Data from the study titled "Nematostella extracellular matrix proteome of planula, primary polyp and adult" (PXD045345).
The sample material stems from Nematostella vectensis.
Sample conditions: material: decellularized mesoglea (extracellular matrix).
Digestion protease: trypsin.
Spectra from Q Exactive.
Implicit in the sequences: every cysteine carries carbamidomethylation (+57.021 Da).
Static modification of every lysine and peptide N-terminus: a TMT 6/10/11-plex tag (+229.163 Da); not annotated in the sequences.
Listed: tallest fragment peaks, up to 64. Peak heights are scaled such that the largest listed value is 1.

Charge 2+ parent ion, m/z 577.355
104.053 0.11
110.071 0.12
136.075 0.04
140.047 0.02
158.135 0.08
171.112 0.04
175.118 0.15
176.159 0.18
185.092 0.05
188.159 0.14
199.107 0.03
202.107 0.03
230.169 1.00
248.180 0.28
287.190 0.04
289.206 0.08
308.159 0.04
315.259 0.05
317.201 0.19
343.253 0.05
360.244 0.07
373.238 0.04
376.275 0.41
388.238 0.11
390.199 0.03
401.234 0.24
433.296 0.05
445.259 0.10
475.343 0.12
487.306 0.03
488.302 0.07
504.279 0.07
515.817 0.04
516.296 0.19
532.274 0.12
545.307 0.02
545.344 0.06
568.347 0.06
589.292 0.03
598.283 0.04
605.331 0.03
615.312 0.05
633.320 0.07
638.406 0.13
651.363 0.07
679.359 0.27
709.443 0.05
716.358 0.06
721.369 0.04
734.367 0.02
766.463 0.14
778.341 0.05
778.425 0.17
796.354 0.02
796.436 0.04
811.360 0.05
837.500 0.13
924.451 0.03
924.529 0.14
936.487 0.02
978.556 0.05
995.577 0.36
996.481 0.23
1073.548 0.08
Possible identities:
- SAGAYVK (very high)
Molecular formula: C47[13C]8H90N10[15N]2O14; Theoretical neutral mass: 1152.6909 Da; Share of listed intensity explained: 49%; Cleavages seen: 6 of 6; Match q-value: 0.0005; Protein: FAD dependent oxidoreductase domain-containing protein (NEMVEDRAFT_v1g161912, A7RRI9); Position in protein: 294-300; Taxon: Nematostella vectensis; Measured neutral mass: 1152.695 Da
Marked peaks:
136.075 Y immonium
230.169 intact tag
289.206 a1
317.201 b1
360.244 a2
376.275 y1
388.238 b2
445.259 b3
475.343 y2
488.302 a4
516.296 b4
568.347 precursor-H2O++
638.406 y3
651.363 a5
679.359 b5
709.443 y4
766.463 y5
778.425 b6
837.500 y6